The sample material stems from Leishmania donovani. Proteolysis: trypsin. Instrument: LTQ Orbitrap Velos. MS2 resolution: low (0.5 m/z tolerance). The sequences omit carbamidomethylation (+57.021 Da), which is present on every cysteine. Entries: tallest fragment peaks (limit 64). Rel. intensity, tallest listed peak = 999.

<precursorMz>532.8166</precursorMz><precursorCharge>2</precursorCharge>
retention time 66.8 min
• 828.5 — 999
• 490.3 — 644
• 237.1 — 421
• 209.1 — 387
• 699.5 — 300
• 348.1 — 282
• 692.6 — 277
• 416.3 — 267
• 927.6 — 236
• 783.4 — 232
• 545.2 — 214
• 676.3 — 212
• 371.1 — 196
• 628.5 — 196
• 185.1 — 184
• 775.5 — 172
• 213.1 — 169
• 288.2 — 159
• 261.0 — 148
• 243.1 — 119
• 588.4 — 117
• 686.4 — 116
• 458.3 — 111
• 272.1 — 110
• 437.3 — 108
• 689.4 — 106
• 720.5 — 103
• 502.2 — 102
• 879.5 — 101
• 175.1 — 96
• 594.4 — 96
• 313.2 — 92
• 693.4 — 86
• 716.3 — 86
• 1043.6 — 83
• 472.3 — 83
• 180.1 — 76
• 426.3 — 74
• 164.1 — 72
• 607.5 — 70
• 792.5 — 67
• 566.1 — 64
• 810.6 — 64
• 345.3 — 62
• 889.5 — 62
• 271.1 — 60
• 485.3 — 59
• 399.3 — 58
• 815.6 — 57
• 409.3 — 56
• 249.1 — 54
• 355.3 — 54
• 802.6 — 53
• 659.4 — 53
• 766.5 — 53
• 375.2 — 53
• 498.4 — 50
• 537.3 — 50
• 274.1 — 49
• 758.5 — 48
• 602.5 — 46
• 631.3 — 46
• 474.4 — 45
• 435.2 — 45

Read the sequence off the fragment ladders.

Precursor record: m/z 532.8166 | charge 2+ | neutral mass 1063.619 Da.

y series read C-terminus first; origin at water plus a proton (19.018):
y1 175.1: +156.1 = R
y3 345.3: +170.2 = a gap that fits A + V, or G + L/I (order open)
y4 458.3: +113.0 = L/I
y6 628.5: +170.2 = a gap that fits A + V, or G + L/I (order open)
y7 699.5: +71.0 = A
y8 828.5: +129.0 = E
y9 927.6: +99.1 = V
How far from the last y ion to MH+? 137.0 = H

b fragments, read from the N-terminus, starting with one proton (1.007):
b2 237.1: +236.1 = a gap that fits H + V (order open)
b4 437.3: +200.2 = a gap that fits A + E, or L/I + S, or T + V (order open)
b6 607.5: +170.2 = a gap that fits A + V, or G + L/I (order open)
b7 720.5: +113.0 = L/I
(MH+ - H2O) less the final b ion: 326.1 = tentatively Y + Y

Putting the steps together: HVEA[gap 170.2]L[gap 170.2]R. This is not a full sequence. I and L are not distinguished.

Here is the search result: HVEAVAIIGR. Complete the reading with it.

VA accounts for the 170.2 gap (calc. 170.106).
IG accounts for the 170.2 gap (calc. 170.106).
Calculated mass 1063.614 Da; observed 1063.619 Da.

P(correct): 0.99
Peak identities: 175.1 -> y1+, 209.1 -> a2+, 237.1 -> b2+, 345.3 -> y3+, 348.1 -> b3-H2O+, 409.3 -> a4+, 437.3 -> b4+, 458.3 -> y4+, 607.5 -> b6+, 628.5 -> y6+, 699.5 -> y7+, 720.5 -> b7+, 810.6 -> y8-H2O+, 815.6 -> b8-H2O+, 828.5 -> y8+, 927.6 -> y9+